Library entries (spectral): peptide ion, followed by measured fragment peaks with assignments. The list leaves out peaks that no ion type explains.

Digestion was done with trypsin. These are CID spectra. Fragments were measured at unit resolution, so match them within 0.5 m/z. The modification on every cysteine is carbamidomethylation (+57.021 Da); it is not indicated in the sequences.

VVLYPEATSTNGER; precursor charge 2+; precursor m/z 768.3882
1) 312.29	9 [b3]
2) 447.35	10 [a4]
3) 475.23	11 [y4 or b4]
4) 522.40	4 [y10-H2O²⁺]
5) 531.35	35 [y10²⁺]
6) 576.32	3 [y5]
7) 612.92	25 [y11²⁺]
8) 835.42	5 [y8]
9) 873.56	2 [b8]
10) 964.49	3 [y9]
11) 1043.46	3 [y10-H2O]
12) 1061.49	100 [y10]
13) 1062.47	35 [y10 13C]
14) 1224.57	9 [y11]
15) 1225.56	4 [y11 13C]
16) 1337.68	4 [y12]
17) 1338.70	3 [y12 13C]
Confidence: 99%

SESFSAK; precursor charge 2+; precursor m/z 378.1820
1) 189.09	17 [a2]
2) 199.09	3 [b2-H2O]
3) 217.10	27 [b2]
4) 305.26	4 [y3]
5) 452.24	9 [y4]
6) 453.30	1 [y4 13C]
7) 521.28	8 [y5-H2O]
8) 539.23	100 [y5]
9) 540.23	10 [y5 13C]
10) 650.29	4 [y6-H2O]
Confidence: 99%

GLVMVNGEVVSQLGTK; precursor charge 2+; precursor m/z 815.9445
1) 270.17	10 [b3]
2) 305.28	9 [y3]
3) 401.23	12 [b4]
4) 418.27	14 [y4]
5) 472.35	11 [a5]
6) 500.36	21 [b5]
7) 546.30	12 [y5]
8) 597.41	15 [b6-NH3]
9) 615.40	16 [y6-H2O]
10) 633.32	97 [y6]
11) 634.41	7 [y6 13C]
12) 654.30	12 [b7-NH3]
13) 681.34	9 [y13²⁺]
14) 730.79	20 [y14²⁺]
15) 732.49	66 [y7]
16) 831.46	44 [y8]
17) 881.47	10 [b9-H2O]
18) 882.38	18 [b9-NH3]
19) 899.40	34 [b9]
20) 942.46	8 [y9-H2O]
21) 960.58	16 [y9]
22) 981.42	24 [b10-NH3]
23) 998.48	52 [b10]
24) 999.47	22 [b10 13C]
25) 1017.54	59 [y10]
26) 1018.60	8 [y10 13C]
27) 1085.62	16 [b11]
28) 1113.66	21 [y11-H2O]
29) 1114.59	14 [y11-H2O 13C]
30) 1131.59	100 [y11]
31) 1132.52	10 [y11 13C]
32) 1213.73	17 [b12 or y12-NH3]
33) 1230.66	38 [y12]
34) 1326.80	29 [b13]
35) 1361.80	18 [y13]
36) 1383.74	12 [b14]
Confidence: 99%

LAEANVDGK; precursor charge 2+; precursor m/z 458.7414
1) 157.11	10 [a2]
2) 185.09	20 [b2]
3) 204.12	7 [y2]
4) 314.23	6 [b3]
5) 319.14	9 [y3]
6) 482.13	6 [b5-NH3]
7) 514.31	8 [y5-H2O]
8) 532.23	15 [y5]
9) 586.25	4 [y6-NH3]
10) 603.25	30 [y6]
11) 604.28	9 [y6 13C]
12) 713.39	9 [b7]
13) 714.41	16 [y7-H2O]
14) 732.34	100 [y7]
15) 733.34	27 [y7 13C]
16) 803.39	19 [y8]
17) 804.38	7 [y8 13C]
Confidence: 95%

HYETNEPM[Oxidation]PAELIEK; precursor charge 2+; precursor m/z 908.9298
1) 273.25	9 [a2]
2) 301.22	27 [b2]
3) 389.35	13 [y3]
4) 412.22	38 [b3-H2O]
5) 413.27	8 [b3-H2O 13C]
6) 430.25	10 [b3]
7) 502.33	21 [y4]
8) 627.29	9 [b5-H2O]
9) 631.37	11 [y5]
10) 645.29	17 [b5]
11) 658.29	9 [b11²⁺]
12) 746.35	9 [a6]
13) 756.31	14 [b6-H2O]
14) 757.29	19 [b6-NH3]
15) 774.34	94 [b6]
16) 775.31	38 [b6 13C]
17) 1018.41	33 [b8]
18) 1019.48	10 [b8 13C]
19) 1043.53	100 [y9]
20) 1044.52	62 [y9 13C]
21) 1172.70	12 [y10]
22) 1286.63	17 [y11]
23) 1287.72	9 [y11 13C]
24) 1315.60	11 [b11]
25) 1387.78	20 [y12]
26) 1388.76	13 [y12 13C]
27) 1428.62	13 [b12]
28) 1516.71	40 [y13]
29) 1517.72	32 [y13 13C]
30) 1541.72	15 [b13]
31) 1670.84	9 [b14]
32) 1671.84	9 [b14 13C]
Confidence: 90%

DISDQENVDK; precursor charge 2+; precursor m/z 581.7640
1) 201.10	25 [a2]
2) 229.11	12 [b2]
3) 262.15	9 [y2]
4) 316.25	3 [b3]
5) 361.25	4 [y3]
6) 362.22	1 [y3 13C]
7) 366.76	3 [y6²⁺]
8) 413.30	2 [b4-H2O]
9) 431.19	3 [b4]
10) 604.27	11 [y5]
11) 605.26	3 [y5 13C]
12) 688.25	4 [b6]
13) 689.26	1 [b6 13C]
14) 715.42	3 [y6-NH3]
15) 732.34	15 [y6]
16) 733.35	3 [y6 13C]
17) 802.29	2 [b7]
18) 847.37	15 [y7]
19) 848.40	4 [y7 13C]
20) 884.36	3 [b8-NH3]
21) 901.32	8 [b8]
22) 902.39	3 [b8 13C]
23) 916.37	4 [y8-H2O]
24) 934.41	100 [y8]
25) 935.40	34 [y8 13C]
26) 1016.39	3 [b9]
27) 1017.39	1 [b9 13C]
Confidence: 99%